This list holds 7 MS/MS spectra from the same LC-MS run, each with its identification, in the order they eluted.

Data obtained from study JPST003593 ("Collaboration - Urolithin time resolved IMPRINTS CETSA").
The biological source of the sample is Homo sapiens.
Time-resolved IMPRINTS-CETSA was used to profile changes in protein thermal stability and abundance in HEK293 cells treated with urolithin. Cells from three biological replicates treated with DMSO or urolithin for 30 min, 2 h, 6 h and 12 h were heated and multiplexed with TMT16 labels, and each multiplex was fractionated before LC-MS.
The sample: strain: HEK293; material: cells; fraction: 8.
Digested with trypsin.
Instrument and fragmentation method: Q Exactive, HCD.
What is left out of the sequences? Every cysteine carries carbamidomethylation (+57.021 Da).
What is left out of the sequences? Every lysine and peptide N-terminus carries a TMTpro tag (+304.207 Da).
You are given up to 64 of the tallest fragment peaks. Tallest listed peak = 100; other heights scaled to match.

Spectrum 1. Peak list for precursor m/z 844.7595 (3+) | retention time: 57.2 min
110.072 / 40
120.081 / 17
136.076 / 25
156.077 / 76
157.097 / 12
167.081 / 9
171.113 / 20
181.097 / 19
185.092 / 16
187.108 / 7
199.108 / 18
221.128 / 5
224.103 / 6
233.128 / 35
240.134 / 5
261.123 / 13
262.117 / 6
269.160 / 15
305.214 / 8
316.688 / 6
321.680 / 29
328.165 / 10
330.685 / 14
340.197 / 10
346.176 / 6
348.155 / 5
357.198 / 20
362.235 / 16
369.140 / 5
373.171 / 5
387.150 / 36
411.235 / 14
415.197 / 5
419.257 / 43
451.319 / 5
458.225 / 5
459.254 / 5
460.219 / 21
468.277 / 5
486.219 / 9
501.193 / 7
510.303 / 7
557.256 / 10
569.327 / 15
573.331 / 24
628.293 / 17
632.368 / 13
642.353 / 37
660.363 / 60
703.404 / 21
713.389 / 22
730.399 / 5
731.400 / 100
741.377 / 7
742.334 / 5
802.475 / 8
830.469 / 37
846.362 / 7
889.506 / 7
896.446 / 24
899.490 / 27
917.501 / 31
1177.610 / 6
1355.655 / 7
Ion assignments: [(156.08, "y1 +H"), (269.16, "y2 +L"), (340.20, "y3 +A"), (411.24, "y4 +A"), (510.30, "y5 +V"), (896.45, "y9"), (1355.66, "y13"), (362.24, "b1 +G"), (419.26, "b2 +G"), (573.33, "b4 +PG"), (660.36, "b5 +S"), (731.40, "b6 +A"), (830.47, "b7 +V"), (917.50, "b8 +S"), (1177.61, "b10 +PY"), (642.35, "b5-H2O"), (713.39, "b6-H2O"), (899.49, "b8-H2O"), (632.37, "a5"), (703.40, "a6"), (802.48, "a7"), (889.51, "a8"), (157.10, "int SP-CO"), (167.08, "int SP-H2O"), (171.11, "int AV"), (181.10, "int PT-H2O"), (185.09, "int SP"), (187.11, "int VS"), (199.11, "int PT"), (233.13, "int PY-CO"), (261.12, "int PY"), (262.12, "int FN"), (328.17, "int PTF-H2O"), (346.18, "int PTF"), (348.16, "int SPY"), (373.17, "int SDVA"), (387.15, "int PSSD"), (460.22, "int PTFN"), (486.22, "int PSSDV"), (557.26, "int PSSDVA"), (110.07, "immonium H"), (120.08, "immonium F"), (136.08, "immonium Y"), (305.21, "whole tag")]
Potential peptides:
* GGPGSAVSPYPTFNPSSDVAALH 0.99
Elemental formula: C107[13C]7H171N27[15N]2O36

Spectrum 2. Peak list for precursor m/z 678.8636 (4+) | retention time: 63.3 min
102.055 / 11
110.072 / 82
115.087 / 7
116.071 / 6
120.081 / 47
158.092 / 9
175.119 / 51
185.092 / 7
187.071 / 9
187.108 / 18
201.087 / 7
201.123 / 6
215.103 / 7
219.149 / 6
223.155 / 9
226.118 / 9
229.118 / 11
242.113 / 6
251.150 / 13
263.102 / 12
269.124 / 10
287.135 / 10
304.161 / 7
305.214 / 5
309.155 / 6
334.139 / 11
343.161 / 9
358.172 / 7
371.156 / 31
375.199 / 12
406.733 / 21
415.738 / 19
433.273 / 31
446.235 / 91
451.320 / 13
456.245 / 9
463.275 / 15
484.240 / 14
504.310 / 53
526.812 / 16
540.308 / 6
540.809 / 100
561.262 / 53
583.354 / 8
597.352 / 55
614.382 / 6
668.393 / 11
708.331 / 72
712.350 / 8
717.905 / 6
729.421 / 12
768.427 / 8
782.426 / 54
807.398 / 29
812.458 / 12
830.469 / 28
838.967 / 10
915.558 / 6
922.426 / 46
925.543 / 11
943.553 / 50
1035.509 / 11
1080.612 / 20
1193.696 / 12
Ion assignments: [(175.12, "y1 +R"), (304.16, "y2 +E"), (375.20, "y3 +A"), (446.24, "y4 +A"), (561.26, "y5 +D"), (708.33, "y6 +F"), (807.40, "y7 +V"), (922.43, "y8 +D"), (1035.51, "y9 +L"), (433.27, "b1 +Q"), (504.31, "b2 +A"), (729.42, "b4 +PQ"), (830.47, "b5 +T"), (943.55, "b6 +I"), (1080.61, "b7 +H"), (540.81, "b7++"), (1193.70, "b8 +L"), (597.35, "b8++"), (717.91, "b11++ +PSG"), (782.43, "b12++ +E"), (838.97, "b13++ +I"), (158.09, "y1-NH3"), (287.14, "y2-NH3"), (358.17, "y3-NH3"), (583.35, "b3-H2O"), (812.46, "b5-H2O"), (925.54, "b6-H2O"), (915.56, "a6"), (185.09, "int PS"), (187.07, "int GE"), (187.11, "int DV-CO"), (201.09, "int AE"), (201.12, "int LD-CO"), (215.10, "int DV"), (223.16, "int IH-CO"), (226.12, "int PQ"), (229.12, "int LD"), (242.11, "int PSG"), (251.15, "int IH"), (263.10, "int FD"), (334.14, "int FDA"), (371.16, "int PSGE"), (484.24, "int PSGEI"), (102.06, "immonium E"), (110.07, "immonium H"), (120.08, "immonium F"), (305.21, "whole tag")]
Potential peptides:
* QAPQTIHLPSGEILDVFDAAER isolated at M+1 0.99
Elemental formula: C114[13C]7H192N30[15N]2O38

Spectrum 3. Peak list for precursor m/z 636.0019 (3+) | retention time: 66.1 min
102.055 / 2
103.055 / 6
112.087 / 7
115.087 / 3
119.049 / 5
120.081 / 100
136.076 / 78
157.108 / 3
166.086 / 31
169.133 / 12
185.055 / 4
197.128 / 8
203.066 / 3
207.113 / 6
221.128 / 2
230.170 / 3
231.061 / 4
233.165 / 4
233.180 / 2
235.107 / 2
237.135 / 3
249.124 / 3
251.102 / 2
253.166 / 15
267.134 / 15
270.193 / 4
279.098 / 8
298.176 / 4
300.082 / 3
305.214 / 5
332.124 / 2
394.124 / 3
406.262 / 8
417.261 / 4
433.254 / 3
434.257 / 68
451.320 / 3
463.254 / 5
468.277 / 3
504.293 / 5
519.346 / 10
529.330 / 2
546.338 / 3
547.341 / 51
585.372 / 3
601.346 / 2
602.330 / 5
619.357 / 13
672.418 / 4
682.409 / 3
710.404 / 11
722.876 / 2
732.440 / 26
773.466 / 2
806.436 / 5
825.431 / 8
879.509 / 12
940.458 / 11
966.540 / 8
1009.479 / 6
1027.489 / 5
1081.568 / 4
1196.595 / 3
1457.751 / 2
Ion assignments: [(166.09, "y1 +F"), (267.13, "y2 +T"), (463.25, "y4 +PV"), (619.36, "y5 +R"), (732.44, "y6 +I"), (879.51, "y7 +F"), (966.54, "y8 +S"), (1081.57, "y9 +D"), (1196.60, "y10 +D"), (434.26, "b1 +E"), (547.34, "b2 +I"), (710.40, "b3 +Y"), (825.43, "b4 +D"), (940.46, "b5 +D"), (1027.49, "b6 +S"), (249.12, "y2-H2O"), (601.35, "y5-H2O"), (602.33, "y5-NH3"), (529.33, "b2-H2O"), (1009.48, "b6-H2O"), (406.26, "a1"), (519.35, "a2"), (682.41, "a3"), (169.13, "int PV-CO"), (185.06, "int DS-H2O"), (197.13, "int PV"), (203.07, "int DS"), (207.11, "int SF-CO"), (231.06, "int DD"), (235.11, "int SF"), (251.10, "int YD-CO"), (270.19, "int IR"), (279.10, "int YD"), (298.18, "int PVT"), (394.12, "int YDD"), (417.26, "int FIR"), (504.29, "int SFIR"), (102.06, "immonium E"), (112.09, "immonium R-NH3"), (120.08, "immonium F"), (136.08, "immonium Y"), (305.21, "whole tag")]
Potential peptides:
* EIYDDSFIRPVTF 0.99
Elemental formula: C83[13C]7H133N17[15N]2O26

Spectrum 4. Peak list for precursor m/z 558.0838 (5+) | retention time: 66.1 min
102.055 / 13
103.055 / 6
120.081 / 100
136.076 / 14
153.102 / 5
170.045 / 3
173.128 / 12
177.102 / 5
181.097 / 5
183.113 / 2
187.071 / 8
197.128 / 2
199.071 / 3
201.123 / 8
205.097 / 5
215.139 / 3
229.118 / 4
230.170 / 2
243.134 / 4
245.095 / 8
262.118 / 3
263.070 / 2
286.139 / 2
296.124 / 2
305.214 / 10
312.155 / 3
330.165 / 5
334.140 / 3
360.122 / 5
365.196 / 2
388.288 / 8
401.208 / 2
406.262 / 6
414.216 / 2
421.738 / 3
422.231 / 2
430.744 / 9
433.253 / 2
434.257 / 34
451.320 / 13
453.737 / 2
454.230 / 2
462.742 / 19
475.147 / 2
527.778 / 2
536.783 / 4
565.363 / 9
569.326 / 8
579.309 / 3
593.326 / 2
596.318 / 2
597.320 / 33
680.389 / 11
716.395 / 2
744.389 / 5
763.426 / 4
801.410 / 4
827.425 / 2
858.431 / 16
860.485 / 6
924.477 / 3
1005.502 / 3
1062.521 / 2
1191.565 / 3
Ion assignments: [(451.32, "y1 +K"), (565.36, "y2 +N"), (680.39, "y3 +D"), (827.43, "y4 +M[Oxidation]"), (414.22, "y4++"), (924.48, "y5 +P"), (462.74, "y5++"), (434.26, "b1 +E"), (597.32, "b2 +Y"), (744.39, "b3 +F"), (801.41, "b4 +G"), (858.43, "b5 +G"), (1005.50, "b6 +F"), (1062.52, "b7 +G"), (1191.57, "b8 +E"), (763.43, "y4-CH4SO"), (860.49, "y5-CH4SO"), (430.74, "y5-CH4SO++"), (453.74, "y5-H2O++"), (454.23, "y5-NH3++"), (579.31, "b2-H2O"), (406.26, "a1"), (569.33, "a2"), (716.40, "a3"), (173.13, "int SI-CO"), (177.10, "int FG-CO"), (183.11, "int SI-H2O"), (187.07, "int GE"), (201.12, "int SI"), (205.10, "int FG"), (215.14, "int IE-CO"), (229.12, "int EV"), (243.13, "int IE"), (245.10, "int PM[Oxidation]"), (262.12, "int FGG"), (263.07, "int M[Oxidation]D"), (286.14, "int GEV"), (312.16, "int ESI-H2O"), (330.17, "int ESI"), (334.14, "int FGE"), (360.12, "int PM[Oxidation]D"), (102.06, "immonium E"), (120.08, "immonium F"), (136.08, "immonium Y"), (305.21, "whole tag")]
Potential peptides:
* EYFGGFGEVESIELPM[Oxidation]DNK isolated at M+1 0.99
Elemental formula: C113[13C]14H191N23[15N]4O40S

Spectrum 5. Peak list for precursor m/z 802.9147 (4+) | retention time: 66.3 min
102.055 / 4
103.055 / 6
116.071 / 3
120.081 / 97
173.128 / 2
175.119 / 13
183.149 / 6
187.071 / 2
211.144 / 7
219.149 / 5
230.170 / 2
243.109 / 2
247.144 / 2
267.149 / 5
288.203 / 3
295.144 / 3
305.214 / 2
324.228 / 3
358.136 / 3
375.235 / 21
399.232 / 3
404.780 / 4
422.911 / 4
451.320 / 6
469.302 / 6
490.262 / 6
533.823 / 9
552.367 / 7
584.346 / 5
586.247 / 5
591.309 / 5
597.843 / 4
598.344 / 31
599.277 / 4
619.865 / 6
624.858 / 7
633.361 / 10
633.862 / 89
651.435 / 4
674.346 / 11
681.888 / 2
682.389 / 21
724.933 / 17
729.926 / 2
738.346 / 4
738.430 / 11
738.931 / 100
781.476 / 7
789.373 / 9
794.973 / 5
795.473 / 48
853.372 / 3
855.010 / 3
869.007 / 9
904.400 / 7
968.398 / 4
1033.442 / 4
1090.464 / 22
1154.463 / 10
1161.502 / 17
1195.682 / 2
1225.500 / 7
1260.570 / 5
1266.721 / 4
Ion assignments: [(175.12, "y1 +R"), (288.20, "y2 +L"), (375.24, "y3 +S"), (490.26, "y4 +D"), (591.31, "y5 +T"), (738.35, "y6 +M[Oxidation]"), (853.37, "y7 +D"), (968.40, "y8 +D"), (1154.46, "y10 +GE"), (1225.50, "y11 +A"), (404.78, "b2++ +AK"), (469.30, "b3++ +E"), (533.82, "b4++ +E"), (1195.68, "b5 +E"), (598.34, "b5++"), (1266.72, "b6 +A"), (633.86, "b6++"), (682.39, "b7++ +P"), (738.93, "b8++ +L"), (795.47, "b9++ +L"), (869.01, "b10++ +F"), (674.35, "y6-CH4SO"), (789.37, "y7-CH4SO"), (904.40, "y8-CH4SO"), (1033.44, "y9-CH4SO"), (1090.46, "y10-CH4SO"), (1161.50, "y11-CH4SO"), (1260.57, "y12-CH4SO"), (624.86, "b6-H2O++"), (729.93, "b8-H2O++"), (183.15, "int PL-CO"), (187.07, "int GE"), (211.14, "int PL"), (219.15, "int FV-CO"), (247.14, "int FV"), (267.15, "int FF-CO"), (295.14, "int FF"), (324.23, "int PLL"), (102.06, "immonium E"), (120.08, "immonium F"), (305.21, "whole tag")]
Potential peptides:
* AKEEEAPLLFFVAGEDDM[Oxidation]TDSLR isolated at M+1 0.99
Elemental formula: C129[13C]14H225N29[15N]4O47S

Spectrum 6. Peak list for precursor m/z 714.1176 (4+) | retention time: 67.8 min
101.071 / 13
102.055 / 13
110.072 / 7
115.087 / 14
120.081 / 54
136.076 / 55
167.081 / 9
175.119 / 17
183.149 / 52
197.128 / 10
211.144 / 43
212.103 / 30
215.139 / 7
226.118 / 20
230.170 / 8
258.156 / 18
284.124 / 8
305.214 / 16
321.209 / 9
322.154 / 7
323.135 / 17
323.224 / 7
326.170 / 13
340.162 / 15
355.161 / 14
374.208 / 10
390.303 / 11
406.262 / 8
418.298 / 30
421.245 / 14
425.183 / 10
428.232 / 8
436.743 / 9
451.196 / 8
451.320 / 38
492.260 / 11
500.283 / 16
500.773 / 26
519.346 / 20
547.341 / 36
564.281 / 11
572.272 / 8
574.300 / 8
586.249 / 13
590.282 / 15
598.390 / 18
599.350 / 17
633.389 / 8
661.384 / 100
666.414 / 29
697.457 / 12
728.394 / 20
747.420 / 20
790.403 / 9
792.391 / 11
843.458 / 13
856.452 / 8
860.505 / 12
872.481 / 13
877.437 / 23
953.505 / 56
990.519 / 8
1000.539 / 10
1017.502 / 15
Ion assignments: [(175.12, "y1 +R"), (322.15, "y2 +M[Oxidation]"), (451.20, "y3 +E"), (564.28, "y4 +L"), (792.39, "y6 +EV"), (1017.50, "y8 +PQ"), (418.30, "b1 +I"), (547.34, "b2 +E"), (661.38, "b3 +N"), (872.48, "b5 +PN"), (1000.54, "b6 +Q"), (258.16, "y2-CH4SO"), (500.28, "y4-CH4SO"), (599.35, "y5-CH4SO"), (728.39, "y6-CH4SO"), (856.45, "y7-CH4SO"), (953.51, "y8-CH4SO"), (390.30, "a1"), (519.35, "a2"), (633.39, "a3"), (340.16, "int PNQ"), (355.16, "int PQE"), (374.21, "int PLY"), (590.28, "int PLYTD"), (101.07, "immonium Q"), (102.06, "immonium E"), (120.08, "immonium F"), (136.08, "immonium Y"), (305.21, "whole tag")]
Potential peptides:
* IENPNQFVPLYTDPQEVLEM[Oxidation]R isolated at M+1 0.99
Elemental formula: C121[13C]7H199N29[15N]2O40S

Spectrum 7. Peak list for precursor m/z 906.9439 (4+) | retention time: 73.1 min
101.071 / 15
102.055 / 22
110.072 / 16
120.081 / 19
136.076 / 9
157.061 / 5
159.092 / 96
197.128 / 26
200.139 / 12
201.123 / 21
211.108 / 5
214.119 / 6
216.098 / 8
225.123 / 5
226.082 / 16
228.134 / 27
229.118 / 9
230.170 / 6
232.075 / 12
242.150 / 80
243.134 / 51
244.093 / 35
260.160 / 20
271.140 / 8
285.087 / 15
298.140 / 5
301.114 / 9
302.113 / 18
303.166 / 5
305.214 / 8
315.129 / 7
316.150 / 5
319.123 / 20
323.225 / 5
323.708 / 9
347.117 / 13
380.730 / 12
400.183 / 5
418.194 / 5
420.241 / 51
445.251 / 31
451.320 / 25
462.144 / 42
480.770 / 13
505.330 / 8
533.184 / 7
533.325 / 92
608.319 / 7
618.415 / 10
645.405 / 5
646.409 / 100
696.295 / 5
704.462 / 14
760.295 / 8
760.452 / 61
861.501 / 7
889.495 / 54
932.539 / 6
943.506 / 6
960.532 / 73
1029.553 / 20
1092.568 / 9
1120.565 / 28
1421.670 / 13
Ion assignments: [(260.16, "y2 +QL"), (420.24, "b1 +D"), (533.33, "b2 +L"), (646.41, "b3 +I"), (760.45, "b4 +N"), (889.50, "b5 +E"), (960.53, "b6 +A"), (1120.57, "b7 +C"), (1421.67, "b9 +WD"), (242.15, "y2-H2O"), (243.13, "y2-NH3"), (943.51, "b6-NH3"), (505.33, "a2"), (618.42, "a3"), (861.50, "a5"), (932.54, "a6"), (1092.57, "a7"), (200.14, "int IN-CO"), (201.12, "int IS"), (214.12, "int VN"), (216.10, "int QS"), (226.08, "int NE-H2O"), (228.13, "int IN"), (229.12, "int DI"), (232.08, "int AC"), (244.09, "int NE"), (271.14, "int GVN"), (298.14, "int DIS-H2O"), (302.11, "int WD"), (315.13, "int NEA"), (316.15, "int DIS"), (319.12, "int SSSG"), (347.12, "int CW"), (462.14, "int CWD"), (533.18, "int ACWD"), (101.07, "immonium Q"), (102.06, "immonium E"), (110.07, "immonium H"), (159.09, "immonium W"), (305.21, "whole tag")]
Potential peptides:
* DLINEACWDISSSGVNLQSM[Oxidation]DSSHVSLVQL 0.90
Elemental formula: C147[13C]7H247N39[15N]2O55S2